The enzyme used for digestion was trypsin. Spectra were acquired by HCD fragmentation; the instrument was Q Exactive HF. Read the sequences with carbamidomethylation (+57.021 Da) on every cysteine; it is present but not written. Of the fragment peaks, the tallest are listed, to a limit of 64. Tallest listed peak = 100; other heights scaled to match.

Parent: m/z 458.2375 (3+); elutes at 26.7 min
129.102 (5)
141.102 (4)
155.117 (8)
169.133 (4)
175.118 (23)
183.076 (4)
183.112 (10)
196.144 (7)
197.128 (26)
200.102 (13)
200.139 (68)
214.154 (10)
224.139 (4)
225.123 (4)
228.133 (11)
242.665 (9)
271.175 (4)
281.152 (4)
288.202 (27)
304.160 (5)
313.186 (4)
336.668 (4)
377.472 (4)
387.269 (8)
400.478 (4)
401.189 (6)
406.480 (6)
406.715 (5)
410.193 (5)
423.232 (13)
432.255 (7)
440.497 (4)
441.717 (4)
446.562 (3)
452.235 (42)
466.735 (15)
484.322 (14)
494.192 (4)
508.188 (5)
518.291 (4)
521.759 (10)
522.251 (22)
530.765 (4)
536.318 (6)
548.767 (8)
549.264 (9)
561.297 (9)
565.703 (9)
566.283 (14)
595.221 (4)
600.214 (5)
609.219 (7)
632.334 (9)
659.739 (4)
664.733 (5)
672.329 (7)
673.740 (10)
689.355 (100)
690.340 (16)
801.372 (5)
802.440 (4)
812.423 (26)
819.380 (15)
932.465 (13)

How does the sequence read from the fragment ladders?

The 3+ precursor ion, m/z 458.2375, has neutral mass 1371.691 Da.

The y series is read from the C-terminus and starts from water plus a proton (19.018):
y1 175.118: +156.100 = R
y2 304.160: +129.042 = E
y3 432.255: +128.095 = K
y4 561.297: +129.042 = E
y5 690.340: +129.043 = E
y6 819.380: +129.040 = E
y7 932.465: +113.085 = L/I
From the final y ion to the whole peptide (MH+): 440.23 = a gap that this step does not resolve

What the steps support is [440.23 Da]LEEEKER; they leave the rest open. Any L could be I.

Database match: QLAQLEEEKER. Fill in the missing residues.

QLAQ accounts for the 440.23 gap (calc. 440.238).
Its calculated mass is 1371.699 Da, and the precursor gives 1371.691.

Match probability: 0.99
Assigned peaks: parent-H2O+++ 452.235, y1 175.118, y8-NH3++ 522.251, y5 690.340, y7++ 466.735, y6 819.380, y9++ 566.283, y7 932.465, b4-H2O 423.232, a2 214.154, y8-H2O++ 521.759, y4 561.297, y5-H2O 672.329, y3 432.255, b5-H2O 536.318, y6-H2O++ 401.189, y2 304.160, y6-H2O 801.372, y6++ 410.193, b3 313.186, b2-H2O 224.139, y8++ 530.765, b2-NH3 225.123, y5-H2O++ 336.668, y4++ 281.152